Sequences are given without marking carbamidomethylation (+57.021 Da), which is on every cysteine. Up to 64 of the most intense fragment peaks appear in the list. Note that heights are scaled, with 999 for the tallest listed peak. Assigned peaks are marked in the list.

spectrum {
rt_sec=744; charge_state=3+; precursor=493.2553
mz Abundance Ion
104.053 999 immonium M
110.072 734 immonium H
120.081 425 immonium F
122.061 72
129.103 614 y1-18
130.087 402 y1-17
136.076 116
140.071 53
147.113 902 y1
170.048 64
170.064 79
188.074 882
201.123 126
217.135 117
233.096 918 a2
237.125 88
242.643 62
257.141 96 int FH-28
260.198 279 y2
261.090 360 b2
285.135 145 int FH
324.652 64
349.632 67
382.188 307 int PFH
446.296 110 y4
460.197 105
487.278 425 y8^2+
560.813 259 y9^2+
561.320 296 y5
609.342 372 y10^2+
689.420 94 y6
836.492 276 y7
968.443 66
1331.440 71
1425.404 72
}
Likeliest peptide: MEPFHFKN[+0.9840]SVIK
Confidence: 0.99
Modifications: deamidation on N8 | Precursor error: +0.4 ppm | Cleavages seen: 9 of 11 | From protein: Plasma protease C1 inhibitor (SERPING1, P05155) | Neutral mass: 1476.744 Da

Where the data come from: Sample: Homo sapiens. Peptides were produced with trypsin as the protease. Frag. method: HCD.